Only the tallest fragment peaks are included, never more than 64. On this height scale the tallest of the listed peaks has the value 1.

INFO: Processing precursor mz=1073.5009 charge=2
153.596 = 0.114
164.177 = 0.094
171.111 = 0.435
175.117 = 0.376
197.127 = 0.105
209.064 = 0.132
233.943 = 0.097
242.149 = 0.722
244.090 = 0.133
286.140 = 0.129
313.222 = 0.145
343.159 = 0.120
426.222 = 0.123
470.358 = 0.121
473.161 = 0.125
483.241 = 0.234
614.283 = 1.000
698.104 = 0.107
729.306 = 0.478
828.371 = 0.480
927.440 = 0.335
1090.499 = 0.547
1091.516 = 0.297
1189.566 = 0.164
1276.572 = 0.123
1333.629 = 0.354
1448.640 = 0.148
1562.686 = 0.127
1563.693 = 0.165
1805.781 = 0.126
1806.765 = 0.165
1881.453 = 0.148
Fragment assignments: b2 171.11 | y1 175.12 | b3 242.15 | DQ internal 244.09 | AVD internal 286.14 | VDQ internal 343.16 | y3 426.22 | DQND internal 473.16 | y4 483.24 | y5 614.28 | y6 729.31 | y7 828.37 | y8 927.44 | y9 1090.50 | y10 1189.57 | y12 1333.63 | y13 1448.64 | y14 1562.69 | y14+i 1563.69 | y16 1805.78
Top hit: GIAVDQNDGSVYVVDMGNHR [99%]
Theoretical neutral mass: 2144.9909 Da
Precursor mass error: -1.7 ppm
Explained intensity: 79%
Protein match: Putative NHL repeat protein (NITMOv2_1342, A0A0K2G9Z7)
Location: 829-848
Order not shown by the fragments: G1-I2, D5-Q6, G9-S10, N18-H19

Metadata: This sample is of Nitrospira moscoviensis origin. Digestion protease: trypsin. Acquired on Q Exactive.